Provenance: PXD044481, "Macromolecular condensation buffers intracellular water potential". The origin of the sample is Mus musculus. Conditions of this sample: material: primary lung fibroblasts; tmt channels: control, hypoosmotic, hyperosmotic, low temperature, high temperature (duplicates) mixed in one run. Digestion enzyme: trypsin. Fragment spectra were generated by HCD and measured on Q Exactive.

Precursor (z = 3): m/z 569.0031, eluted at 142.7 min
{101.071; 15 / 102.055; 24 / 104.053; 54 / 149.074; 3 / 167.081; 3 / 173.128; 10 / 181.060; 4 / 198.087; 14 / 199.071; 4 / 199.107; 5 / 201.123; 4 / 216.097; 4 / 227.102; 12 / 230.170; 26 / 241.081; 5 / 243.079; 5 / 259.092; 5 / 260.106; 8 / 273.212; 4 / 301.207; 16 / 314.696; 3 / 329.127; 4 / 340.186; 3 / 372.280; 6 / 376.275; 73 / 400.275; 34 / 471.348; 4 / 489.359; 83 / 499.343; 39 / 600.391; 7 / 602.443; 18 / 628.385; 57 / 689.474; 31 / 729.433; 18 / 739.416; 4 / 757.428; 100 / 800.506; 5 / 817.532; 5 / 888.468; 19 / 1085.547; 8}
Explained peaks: Imm-Q 101.07 | Imm-E 102.06 | Imm-M 104.05 | internal SL-CO 173.13 | internal QS-H2O 198.09 | internal SL 201.12 | internal QS 216.10 | cleaved tag 230.17 | internal EE-H2O 241.08 | internal EE 259.09 | internal MQ 260.11 | a1 273.21 | b1 301.21 | a2 372.28 | y1 376.28 | b2 400.28 | a3 471.35 | y2 489.36 | b3 499.34 | a4 600.39 | y3 602.44 | b4 628.39 | y4 689.47 | a5 729.43 | b5-H2O 739.42 | b5 757.43 | y5-NH3 800.51 | y5 817.53 | b6 888.47 | b8-H2O 1085.55
First choice: (+229.16)-AVVEEMQSLLK(+229.16) (very strong)
Mods: a TMT 6/10/11-plex tag on the N-terminus and a TMT 6/10/11-plex tag on K11
Molecular formula: C70[13C]8H135N15[15N]2O22S
Precursor mass error: -1.3 ppm
Cleavages seen: 10 of 10
Protein: Transducin beta-like protein 2 (Tbl2, Q9R099)